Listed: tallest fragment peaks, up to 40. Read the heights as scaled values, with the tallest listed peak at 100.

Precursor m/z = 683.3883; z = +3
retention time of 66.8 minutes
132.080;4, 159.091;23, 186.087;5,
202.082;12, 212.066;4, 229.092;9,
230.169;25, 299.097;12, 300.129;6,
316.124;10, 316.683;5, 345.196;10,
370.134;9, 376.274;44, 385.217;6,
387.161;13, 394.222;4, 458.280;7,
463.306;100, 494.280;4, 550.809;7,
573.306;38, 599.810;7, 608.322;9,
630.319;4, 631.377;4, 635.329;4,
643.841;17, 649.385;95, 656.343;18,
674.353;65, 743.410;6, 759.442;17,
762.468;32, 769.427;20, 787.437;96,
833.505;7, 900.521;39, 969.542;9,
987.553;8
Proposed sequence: (+229.16)-DIDTLISNNALWSK(+229.16), 0.99
Modifications: a TMT 6/10/11-plex tag on the N-terminus and a TMT 6/10/11-plex tag on K14 | Elemental formula: C86[13C]8H152N20[15N]2O28 | Theoretical neutral mass: 2047.1356 Da | Explained intensity: 88% | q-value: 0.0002 | Observed mass: 2047.143 Da
Fragment assignments: y(1) at 376.274; y(2) at 463.306; y(3) at 649.385; y(4) at 762.468; y(5) at 833.505; b(1) at 345.196; b(2) at 458.280; b(3) at 573.306; b(4) at 674.353; b(5) at 787.437; b(6) at 900.521; b(7) at 987.553; y(3)-H2O at 631.377; y(3)-NH3++ at 316.683; b(4)-H2O at 656.343; b(5)-H2O at 769.427; b(7)-H2O at 969.542; a(5) at 759.442; int(NA) at 186.087; int(SN) at 202.082; int(NN) at 229.092; int(NNA) at 300.129; int(SNN) at 316.124; int(SNNA) at 387.161; W immonium at 159.091; cleaved tag at 230.169

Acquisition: The digest was prepared with trypsin.